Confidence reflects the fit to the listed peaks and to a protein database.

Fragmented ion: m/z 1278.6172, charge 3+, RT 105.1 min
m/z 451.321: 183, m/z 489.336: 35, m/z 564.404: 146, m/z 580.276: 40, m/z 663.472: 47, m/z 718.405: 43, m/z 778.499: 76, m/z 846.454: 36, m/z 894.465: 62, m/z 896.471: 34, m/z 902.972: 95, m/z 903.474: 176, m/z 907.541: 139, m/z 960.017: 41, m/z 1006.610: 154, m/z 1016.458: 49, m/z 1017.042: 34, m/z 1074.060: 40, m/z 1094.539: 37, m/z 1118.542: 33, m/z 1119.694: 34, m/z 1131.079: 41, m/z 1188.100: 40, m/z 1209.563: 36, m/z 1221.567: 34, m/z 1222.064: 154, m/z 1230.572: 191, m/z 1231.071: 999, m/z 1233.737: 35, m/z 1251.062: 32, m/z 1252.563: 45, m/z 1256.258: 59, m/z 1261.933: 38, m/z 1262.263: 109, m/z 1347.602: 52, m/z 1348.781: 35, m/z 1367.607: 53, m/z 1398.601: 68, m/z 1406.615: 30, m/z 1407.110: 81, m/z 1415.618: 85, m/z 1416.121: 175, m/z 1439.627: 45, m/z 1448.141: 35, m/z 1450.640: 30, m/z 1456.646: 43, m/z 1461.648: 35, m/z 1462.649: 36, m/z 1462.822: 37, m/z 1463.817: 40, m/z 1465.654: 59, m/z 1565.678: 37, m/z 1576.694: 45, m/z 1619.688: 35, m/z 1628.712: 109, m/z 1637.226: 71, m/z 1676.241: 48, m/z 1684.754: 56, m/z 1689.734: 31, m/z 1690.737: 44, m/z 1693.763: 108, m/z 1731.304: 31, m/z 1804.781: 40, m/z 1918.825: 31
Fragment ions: y1 at 451.321, y6 at 1006.610, y2 at 564.404, y5 at 907.541, y4 at 778.499, b10 at 1347.602, y3 at 663.472, b13 iso1 at 1690.737, b4 at 718.405, b11 iso1 at 1462.649, b2 at 489.336, y8 at 1233.737, b11 at 1461.648, y7 at 1119.694, b8 at 1118.542, b13 at 1689.734
Proposed peptide: [+304.2071]-AINDGNDNDNNNNNNINNNNNNIVEDVLK[+304.2071]
Match confidence: 99%
Runners-up: none
Elemental formula: C142[13C]14H251N47[15N]4O61
Precursor error: -4.2 ppm
Species: Plasmodium falciparum
Measured neutral mass: 3832.830 Da
Order not fixed by the main ion series: A1-I2, N3-D4, G5-N8, D9-N10, N14-N21

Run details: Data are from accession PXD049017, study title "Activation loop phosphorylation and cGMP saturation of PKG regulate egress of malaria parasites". The sample was taken from Plasmodium falciparum 3D7. Experimental condition: strain: 3D7; material: schizonts; treatment: compound 2 for 2 h then washout for 15 min; extract: phosphopeptides (SMOAC TiO2 and Fe-NTA), high pH reversed-phase fraction; tmt mix: PKG-GFP control, pkg T695A and pkg T695E lines (rapamycin treated), 3 biological x 2 technical replicates; fraction: 4. Digestion enzyme: trypsin. Recorded with CID fragmentation (instrument: Orbitrap Eclipse).